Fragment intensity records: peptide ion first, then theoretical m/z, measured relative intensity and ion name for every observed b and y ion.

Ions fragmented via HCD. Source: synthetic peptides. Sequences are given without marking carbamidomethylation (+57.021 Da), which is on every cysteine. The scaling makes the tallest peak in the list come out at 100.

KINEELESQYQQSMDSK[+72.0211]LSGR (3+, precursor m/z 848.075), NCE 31
175.119 <36> <y1>
232.140 <36> <y2>
242.186 <4> <b2>
316.690 <1> <y5++>
319.172 <57> <y3>
356.229 <5> <b3>
428.724 <5> <b7++>
432.257 <44> <y4>
472.240 <10> <b8++>
483.240 <5> <y8++>
485.272 <4> <b4>
526.756 <4> <y9++>
590.785 <5> <y10++>
614.314 <18> <b5>
617.801 <5> <b10++>
632.373 <20> <y5>
654.814 <3> <y11++>
681.830 <2> <b11++>
719.405 <36> <y6>
727.398 <27> <b6>
745.860 <1> <b12++>
789.376 <4> <b13++>
800.375 <2> <y13++>
834.432 <100> <y7>
856.441 <25> <b7>
943.473 <9> <b8>
965.472 <38> <y8>
1052.504 <55> <y9>
1055.984 <1> <b17++>
1071.532 <35> <b9>
1112.526 <1> <b18++>
1180.563 <35> <y10>
1234.595 <10> <b10>
1308.621 <14> <y11>
1362.654 <6> <b11>
1471.685 <4> <y12>
1490.712 <3> <b12>
1577.744 <1> <b13>
1823.812 <1> <b15>
1910.844 <1> <b16>
1928.902 <1> <y16>

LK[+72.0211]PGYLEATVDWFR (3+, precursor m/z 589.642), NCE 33
175.119 <51> <y1>
312.150 <2> <y4++>
314.207 <2> <b2>
322.187 <100> <y2>
508.267 <10> <y3>
623.294 <20> <y4>
722.362 <12> <y5>
723.369 <5> <b12++>
727.359 <2> <y12++>
823.410 <7> <y6>
827.417 <4> <y13++>
894.447 <7> <y7>
1023.489 <4> <y8>

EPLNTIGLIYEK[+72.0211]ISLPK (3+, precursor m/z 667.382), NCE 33
147.113 <18> <y1>
227.103 <3> <b2>
244.166 <100> <y2>
340.187 <2> <b3>
357.250 <24> <y3>
379.245 <4> <y6++>
443.766 <1> <y7++>
444.282 <29> <y4>
454.230 <2> <b4>
525.297 <9> <y8++>
555.277 <8> <b5>
557.366 <29> <y5>
638.382 <5> <y10++>
668.361 <8> <b6>
725.383 <23> <b7>
757.482 <36> <y6>
822.448 <6> <b14++>
838.467 <23> <b8>
886.524 <39> <y7>
887.522 <14> <y15++>
951.551 <15> <b9>
1049.588 <62> <y8>
1114.614 <3> <b10>
1162.672 <6> <y9>
1243.657 <7> <b11>
1332.777 <2> <y11>